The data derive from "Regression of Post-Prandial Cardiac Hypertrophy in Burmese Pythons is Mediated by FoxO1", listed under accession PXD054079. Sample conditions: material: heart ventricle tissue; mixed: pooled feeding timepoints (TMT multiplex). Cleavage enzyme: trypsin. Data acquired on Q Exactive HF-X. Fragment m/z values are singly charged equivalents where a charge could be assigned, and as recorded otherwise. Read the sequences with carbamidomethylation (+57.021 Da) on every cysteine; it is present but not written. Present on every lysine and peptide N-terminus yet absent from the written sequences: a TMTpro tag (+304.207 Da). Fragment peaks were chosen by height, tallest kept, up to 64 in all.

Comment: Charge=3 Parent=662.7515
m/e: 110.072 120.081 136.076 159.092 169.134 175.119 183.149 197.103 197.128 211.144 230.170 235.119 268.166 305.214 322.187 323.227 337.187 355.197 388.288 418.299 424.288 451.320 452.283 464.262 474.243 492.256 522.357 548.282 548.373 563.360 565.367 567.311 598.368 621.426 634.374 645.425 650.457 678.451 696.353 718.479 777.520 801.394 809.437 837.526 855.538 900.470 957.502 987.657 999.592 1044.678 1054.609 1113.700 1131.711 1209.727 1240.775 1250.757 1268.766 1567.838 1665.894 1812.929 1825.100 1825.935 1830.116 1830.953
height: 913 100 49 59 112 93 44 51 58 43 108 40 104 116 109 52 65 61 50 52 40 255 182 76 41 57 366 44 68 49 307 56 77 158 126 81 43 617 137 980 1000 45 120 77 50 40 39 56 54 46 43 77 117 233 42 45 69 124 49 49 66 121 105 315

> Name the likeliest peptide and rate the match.
* FLIVPLGSHPVAK	near certain, 99%

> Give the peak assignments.
imm(H) (110.072); imm(F) (120.081); internal VP-CO (169.134); internal PL-CO (183.149); internal VP (197.128); internal PL (211.144); internal HP (235.119); internal PLG (268.166); intact tag (305.214); internal PLGS (355.197); a1 (424.288); y1 (451.320); b1 (452.283); internal PLGSH (492.256); y2 (522.357); b2 (565.367); y3 (621.426); a3 (650.457); b3 (678.451); y4 (718.479); b4 (777.520); y5 (855.538); b6 (987.657); y7 (999.592); b7 (1044.678); b8-H2O (1113.700); b8 (1131.711); y9 (1209.727); a9 (1240.775); b9-H2O (1250.757); b9 (1268.766)